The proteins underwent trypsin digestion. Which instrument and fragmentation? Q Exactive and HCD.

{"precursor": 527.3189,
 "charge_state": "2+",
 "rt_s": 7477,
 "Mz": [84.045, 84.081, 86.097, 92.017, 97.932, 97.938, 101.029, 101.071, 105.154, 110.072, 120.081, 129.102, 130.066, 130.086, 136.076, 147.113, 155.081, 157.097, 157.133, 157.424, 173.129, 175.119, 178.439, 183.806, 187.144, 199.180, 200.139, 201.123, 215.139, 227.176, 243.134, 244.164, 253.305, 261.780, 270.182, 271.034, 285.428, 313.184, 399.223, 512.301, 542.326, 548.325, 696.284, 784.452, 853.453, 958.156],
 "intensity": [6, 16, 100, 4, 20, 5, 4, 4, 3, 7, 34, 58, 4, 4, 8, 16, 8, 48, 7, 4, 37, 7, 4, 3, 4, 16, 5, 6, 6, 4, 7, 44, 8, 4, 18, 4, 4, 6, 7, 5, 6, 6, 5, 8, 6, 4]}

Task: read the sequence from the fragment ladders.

The neutral mass is 1052.623 Da for the 2+ precursor at m/z 527.3189.

For the y series, read from the C-terminus and start from water plus a proton (19.018):
y1 147.113: +128.095 = K
y2 244.164: +97.051 = P
y? 542.326: +298.162 = residues left unassigned
y? 784.452: +242.126 = maybe E + L/I, or K + N; order not shown
From the final y ion to the full peptide (MH+): 269.18 = maybe L/I + R; order not shown

The b ions, taken from the N-terminus, build up from a proton (1.007):
b? 157.097: +156.090 = maybe R, or G + V; order not shown
b? 270.182: +113.085 = L/I
b? 399.223: +129.041 = E
b? 512.301: +113.078 = L/I

From these steps alone: <156.090>LEL<298.162>PK. I and L are not distinguished.

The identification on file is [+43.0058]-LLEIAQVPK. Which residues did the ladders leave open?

- [+43.0058]-L: calculated 156.090, observed 156.090
- AQV: calculated 298.164, observed 298.162
Calculated mass 1052.623 Da; observed 1052.623 Da.

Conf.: probable, 90%
Annotation: {"E-H2O immonium": 84.05, "K-NH3 immonium": 84.08, "L/I immonium": 86.10, "Q immonium": 101.07, "a1": 129.10, "y1-NH3": 130.09, "y1": 147.11, "b1": 157.10, "LE-CO internal": 215.14, "LE internal": 243.13, "y2": 244.16, "b2": 270.18, "IAQ internal": 313.18, "b3": 399.22, "b4": 512.30, "y5": 542.33, "y7": 784.45}